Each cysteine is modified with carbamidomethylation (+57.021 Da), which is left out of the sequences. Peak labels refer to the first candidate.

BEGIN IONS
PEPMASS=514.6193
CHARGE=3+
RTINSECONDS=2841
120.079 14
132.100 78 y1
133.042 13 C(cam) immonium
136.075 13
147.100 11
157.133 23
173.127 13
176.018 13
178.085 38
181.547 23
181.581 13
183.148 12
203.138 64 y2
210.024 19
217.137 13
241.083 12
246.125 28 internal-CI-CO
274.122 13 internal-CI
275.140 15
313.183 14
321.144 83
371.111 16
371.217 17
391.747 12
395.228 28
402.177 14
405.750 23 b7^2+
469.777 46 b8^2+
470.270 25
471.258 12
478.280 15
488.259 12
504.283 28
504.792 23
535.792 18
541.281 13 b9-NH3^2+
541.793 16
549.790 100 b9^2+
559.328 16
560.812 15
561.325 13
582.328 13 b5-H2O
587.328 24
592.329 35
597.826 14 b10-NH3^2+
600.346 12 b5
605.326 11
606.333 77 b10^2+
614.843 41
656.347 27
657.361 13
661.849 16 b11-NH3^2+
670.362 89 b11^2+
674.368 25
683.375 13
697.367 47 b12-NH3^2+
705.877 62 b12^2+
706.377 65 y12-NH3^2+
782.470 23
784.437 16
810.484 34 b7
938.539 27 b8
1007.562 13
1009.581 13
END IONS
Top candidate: IKRDSPIQCIQAI (very strong)
Modifications: only the fixed ones
Chemical formula: C66H116N20O20S
Theoretical neutral mass: 1540.8395 Da
Error: -2.3 ppm
Backbone bonds with an ion: 7 of 12
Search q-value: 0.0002
Taxon: Homo sapiens
Residues whose order the peaks leave open: I1-S5, P6-I7

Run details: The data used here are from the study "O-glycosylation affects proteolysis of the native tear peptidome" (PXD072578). Species: Homo sapiens. Endogenous (native) tear fluid peptides were profiled to characterise circulating O-glycopeptides and how O-glycan proximity affects proteolytic cleavage. Tear fluid from two individual donors and one pooled sample was analysed label-free without enzymatic digestion. Experimental condition: material: tear fluid; extract: endogenous peptides (10 kDa filtrate). Undigested sample; no protease applied. Recorded with HCD fragmentation (instrument: Orbitrap Eclipse).